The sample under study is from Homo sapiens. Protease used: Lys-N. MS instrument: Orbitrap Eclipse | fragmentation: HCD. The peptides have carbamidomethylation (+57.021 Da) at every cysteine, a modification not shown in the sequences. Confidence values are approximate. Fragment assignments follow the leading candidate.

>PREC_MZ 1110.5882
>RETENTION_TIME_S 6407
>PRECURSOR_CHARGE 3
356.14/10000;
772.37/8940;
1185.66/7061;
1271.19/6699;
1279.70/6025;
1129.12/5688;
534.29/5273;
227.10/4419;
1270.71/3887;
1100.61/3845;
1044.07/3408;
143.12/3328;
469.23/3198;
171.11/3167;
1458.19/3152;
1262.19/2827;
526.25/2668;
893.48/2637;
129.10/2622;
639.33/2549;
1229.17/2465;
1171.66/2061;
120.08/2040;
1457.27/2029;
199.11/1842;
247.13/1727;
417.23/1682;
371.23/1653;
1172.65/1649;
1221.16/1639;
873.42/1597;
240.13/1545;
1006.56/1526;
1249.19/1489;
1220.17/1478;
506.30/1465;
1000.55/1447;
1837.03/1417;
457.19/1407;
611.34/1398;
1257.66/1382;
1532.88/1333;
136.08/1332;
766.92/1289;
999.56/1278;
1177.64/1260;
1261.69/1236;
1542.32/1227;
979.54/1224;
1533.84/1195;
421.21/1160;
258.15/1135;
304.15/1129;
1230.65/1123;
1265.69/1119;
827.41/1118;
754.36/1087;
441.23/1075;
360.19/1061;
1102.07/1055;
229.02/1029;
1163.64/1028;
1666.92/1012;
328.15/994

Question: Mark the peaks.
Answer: 356.14 -> internal PEE; 772.37 -> y7; 1185.66 -> b20^2; 1271.19 -> b22-NH3^2; 1279.70 -> b22^2; 1129.12 -> b19^2; 534.29 -> b4; 227.10 -> internal PE; 1270.71 -> b22-H2O^2; 1100.61 -> b18^2; 1044.07 -> b17^2; 143.12 -> internal LG-CO; 469.23 -> internal PEEL; 171.11 -> internal LG; 526.25 -> internal PEELG; 893.48 -> b7; 639.33 -> internal PEELGL; 1229.17 -> b21^2; 1457.27 -> b25^2; 199.11 -> internal PT; 247.13 -> y2; 417.23 -> y4; 371.23 -> b3; 873.42 -> y8; 240.13 -> b2-H2O; 1006.56 -> b8; 1220.17 -> b21-H2O^2; 457.19 -> internal TPEE; 136.08 -> imm. Y; 766.92 -> b12^2; 1542.32 -> b27^2; 979.54 -> b16^2; 258.15 -> b2; 304.15 -> y3; 754.36 -> y7-H2O; 360.19 -> internal PYV; 328.15 -> internal TPE

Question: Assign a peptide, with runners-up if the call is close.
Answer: KEIYPYVIQELRPTLNELGISTPEELGLD - 0.99